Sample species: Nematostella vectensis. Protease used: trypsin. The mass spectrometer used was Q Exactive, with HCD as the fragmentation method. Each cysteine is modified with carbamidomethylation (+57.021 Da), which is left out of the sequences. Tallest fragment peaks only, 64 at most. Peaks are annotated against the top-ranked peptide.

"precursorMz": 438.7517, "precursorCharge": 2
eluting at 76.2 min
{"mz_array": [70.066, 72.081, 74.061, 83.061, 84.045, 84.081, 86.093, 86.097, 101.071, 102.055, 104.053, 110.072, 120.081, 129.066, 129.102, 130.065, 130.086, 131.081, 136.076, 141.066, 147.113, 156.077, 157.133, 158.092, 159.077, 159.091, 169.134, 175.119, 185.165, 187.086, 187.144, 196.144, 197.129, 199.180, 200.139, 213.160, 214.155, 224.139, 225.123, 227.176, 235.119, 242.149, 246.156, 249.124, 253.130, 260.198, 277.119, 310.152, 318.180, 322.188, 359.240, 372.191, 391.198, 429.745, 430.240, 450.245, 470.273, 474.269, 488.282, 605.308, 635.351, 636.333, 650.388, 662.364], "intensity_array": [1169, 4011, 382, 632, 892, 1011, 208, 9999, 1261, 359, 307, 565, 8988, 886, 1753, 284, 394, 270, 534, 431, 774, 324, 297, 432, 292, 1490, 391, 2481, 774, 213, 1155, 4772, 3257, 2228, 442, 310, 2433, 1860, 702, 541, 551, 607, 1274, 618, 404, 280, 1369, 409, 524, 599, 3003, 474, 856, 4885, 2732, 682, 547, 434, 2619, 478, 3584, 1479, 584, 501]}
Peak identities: 84.045 (imm. E-H2O) | 86.097 (imm. L/I) | 101.071 (a(1)) | 102.055 (imm. E) | 120.081 (imm. F) | 158.092 (y(1)-NH3) | 175.119 (y(1)) | 214.155 (a(2)) | 224.139 (b(2)-H2O) | 225.123 (b(2)-NH3) | 242.149 (b(2)) | 246.156 (y(2)) | 249.124 (int(FE-CO)) | 277.119 (int(FE)) | 318.180 (y(5)++) | 359.240 (y(3)) | 372.191 (b(3)-NH3) | 429.745 (prec-H2O++) | 430.240 (prec-NH3++) | 470.273 (y(4)-H2O) | 488.282 (y(4)) | 635.351 (y(5))
Matches:
* QLFELAR (99%)
Calculated monoisotopic mass: 875.4865 Da
Precursor error: +2.7 ppm
Matched intensity: 58%
Cleavages seen: 5 of 6
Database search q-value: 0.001
Protein match: vesicle-fusing ATPase (NEMVEDRAFT_v1g245819, A7SK75)
Protein positions: 216-222
Observed mass: 875.489 Da